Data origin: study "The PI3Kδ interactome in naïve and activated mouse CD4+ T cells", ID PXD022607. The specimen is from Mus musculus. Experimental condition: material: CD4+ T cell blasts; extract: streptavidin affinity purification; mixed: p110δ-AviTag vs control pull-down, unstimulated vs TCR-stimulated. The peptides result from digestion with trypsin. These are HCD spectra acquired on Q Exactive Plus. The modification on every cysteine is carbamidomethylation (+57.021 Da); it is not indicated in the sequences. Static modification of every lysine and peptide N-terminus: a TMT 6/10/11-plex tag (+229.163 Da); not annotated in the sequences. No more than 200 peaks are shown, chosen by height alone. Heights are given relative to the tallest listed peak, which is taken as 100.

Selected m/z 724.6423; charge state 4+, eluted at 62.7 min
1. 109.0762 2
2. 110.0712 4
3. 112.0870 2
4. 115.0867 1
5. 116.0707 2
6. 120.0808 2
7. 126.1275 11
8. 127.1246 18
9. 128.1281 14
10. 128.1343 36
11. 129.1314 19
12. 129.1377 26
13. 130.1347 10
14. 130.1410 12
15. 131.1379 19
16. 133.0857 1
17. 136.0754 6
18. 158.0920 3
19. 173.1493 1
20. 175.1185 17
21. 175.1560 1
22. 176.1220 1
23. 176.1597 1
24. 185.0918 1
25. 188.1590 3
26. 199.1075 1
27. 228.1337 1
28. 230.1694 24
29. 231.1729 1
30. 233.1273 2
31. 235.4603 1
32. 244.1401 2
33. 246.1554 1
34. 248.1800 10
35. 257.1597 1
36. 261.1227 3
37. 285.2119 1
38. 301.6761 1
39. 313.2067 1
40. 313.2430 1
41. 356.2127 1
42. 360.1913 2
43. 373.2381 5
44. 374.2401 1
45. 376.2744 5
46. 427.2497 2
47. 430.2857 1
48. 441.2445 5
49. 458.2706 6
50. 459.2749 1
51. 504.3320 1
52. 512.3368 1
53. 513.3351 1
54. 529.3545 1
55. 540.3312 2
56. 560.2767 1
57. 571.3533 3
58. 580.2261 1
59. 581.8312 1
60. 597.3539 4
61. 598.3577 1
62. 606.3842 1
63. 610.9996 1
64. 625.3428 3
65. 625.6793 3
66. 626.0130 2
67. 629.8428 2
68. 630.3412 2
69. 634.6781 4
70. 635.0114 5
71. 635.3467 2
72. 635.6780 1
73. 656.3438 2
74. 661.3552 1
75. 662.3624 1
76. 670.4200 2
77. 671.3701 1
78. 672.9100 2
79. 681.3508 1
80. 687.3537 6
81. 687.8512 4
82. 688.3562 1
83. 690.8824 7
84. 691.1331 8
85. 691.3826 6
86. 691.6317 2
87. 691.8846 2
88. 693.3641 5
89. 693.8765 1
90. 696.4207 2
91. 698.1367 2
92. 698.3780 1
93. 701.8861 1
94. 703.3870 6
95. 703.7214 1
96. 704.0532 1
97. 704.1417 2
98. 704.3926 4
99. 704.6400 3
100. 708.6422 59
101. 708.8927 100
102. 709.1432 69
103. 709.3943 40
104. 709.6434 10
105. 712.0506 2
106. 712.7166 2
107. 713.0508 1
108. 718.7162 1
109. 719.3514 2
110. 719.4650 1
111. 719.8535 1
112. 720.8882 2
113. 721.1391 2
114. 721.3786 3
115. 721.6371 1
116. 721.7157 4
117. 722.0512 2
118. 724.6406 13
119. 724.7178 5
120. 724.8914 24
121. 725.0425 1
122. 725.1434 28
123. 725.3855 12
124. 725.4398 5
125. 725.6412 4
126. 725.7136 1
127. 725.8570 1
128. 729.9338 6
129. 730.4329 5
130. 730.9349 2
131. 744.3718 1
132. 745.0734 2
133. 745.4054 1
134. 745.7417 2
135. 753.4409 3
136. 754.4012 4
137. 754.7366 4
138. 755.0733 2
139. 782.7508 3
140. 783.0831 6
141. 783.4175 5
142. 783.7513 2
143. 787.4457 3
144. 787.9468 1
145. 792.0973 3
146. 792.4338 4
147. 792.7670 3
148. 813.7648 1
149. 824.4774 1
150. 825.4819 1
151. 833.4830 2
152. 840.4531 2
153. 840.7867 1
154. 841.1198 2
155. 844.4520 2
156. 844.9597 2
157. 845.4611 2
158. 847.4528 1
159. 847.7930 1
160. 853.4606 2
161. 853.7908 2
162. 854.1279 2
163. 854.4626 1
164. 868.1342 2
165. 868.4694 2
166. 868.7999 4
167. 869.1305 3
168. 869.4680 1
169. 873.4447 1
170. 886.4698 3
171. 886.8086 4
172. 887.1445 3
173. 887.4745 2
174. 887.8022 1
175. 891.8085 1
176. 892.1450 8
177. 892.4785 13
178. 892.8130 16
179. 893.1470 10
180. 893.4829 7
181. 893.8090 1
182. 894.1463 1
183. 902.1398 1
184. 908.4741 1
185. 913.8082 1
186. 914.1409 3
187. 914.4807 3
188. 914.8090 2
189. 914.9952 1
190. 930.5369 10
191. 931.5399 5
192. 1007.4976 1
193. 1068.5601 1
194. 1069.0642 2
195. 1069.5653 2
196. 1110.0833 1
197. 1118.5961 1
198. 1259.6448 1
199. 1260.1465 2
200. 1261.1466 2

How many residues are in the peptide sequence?
22 residues in total.

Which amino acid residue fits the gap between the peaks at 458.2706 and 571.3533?
Here the gap is 113.0827, a match for leucine or isoleucine (L/I) with its residue mass of 113.0841.

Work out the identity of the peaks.
175.1185,y1
458.2706,y4
571.3533,y5
670.4200,y6
833.4830,y7
930.5369,y8
672.9100,y10^2
729.9338,y11^2
787.4457,y12^2
844.9597,y13^2
1068.5601,y17^2
712.7166,y17^3
840.4531,y21^3
661.3552,b4
719.3514,b11^2
158.0920,y1-NH3
257.1597,y2-NH3
441.2445,y4-NH3
427.2497,b2-CH4SO
540.3312,b3-CH4SO
597.3539,b4-CH4SO
696.4207,b5-CH4SO
753.4409,b6-CH4SO
824.4774,b7-CH4SO
708.6422,precursor-CH4SO^4
724.6406,precursor^4
112.0870,immonium R-NH3
136.0754,immonium Y
230.1694,cleaved tag
126.1275,tag reporter
127.1246,tag reporter
128.1281,tag reporter
128.1343,tag reporter
129.1314,tag reporter
129.1377,tag reporter
130.1347,tag reporter
130.1410,tag reporter
131.1379,tag reporter
176.1220,y1 isotope
231.1729,cleaved tag isotope
459.2749,y4 isotope
598.3577,b4-CH4SO isotope
662.3624,b4 isotope
708.8927,precursor-CH4SO^4 isotope
709.1432,precursor-CH4SO^4 2nd isotope
709.3943,precursor-CH4SO^4 3rd isotope
713.0508,y17^3 isotope
719.8535,b11^2 isotope
724.8914,precursor^4 isotope
725.1434,precursor^4 2nd isotope
730.4329,y11^2 isotope
730.9349,y11^2 2nd isotope
787.9468,y12^2 isotope
825.4819,b7-CH4SO isotope
840.7867,y21^3 isotope
841.1198,y21^3 2nd isotope
845.4611,y13^2 isotope
931.5399,y8 isotope
1069.0642,y17^2 isotope
1069.5653,y17^2 2nd isotope

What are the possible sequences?
M(+15.99)NLGVGAYRDDNGKPYVLPSVR
Confidence: 0.99
Alternatives: nothing close

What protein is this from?
Aspartate aminotransferase, mitochondrial (Got2, P05202), residues 60 to 81.

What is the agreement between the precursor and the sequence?
Error in ppm: -2.7 (calculated m/z 724.6442).

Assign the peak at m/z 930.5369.
m/z 930.5369, ion y8, the last 8 residues (PYVLPSVR), charge 1+.

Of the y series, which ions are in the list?
y1, y4, y5, y6, y7, y8, y10, y11, y12, y13, y17 and y21.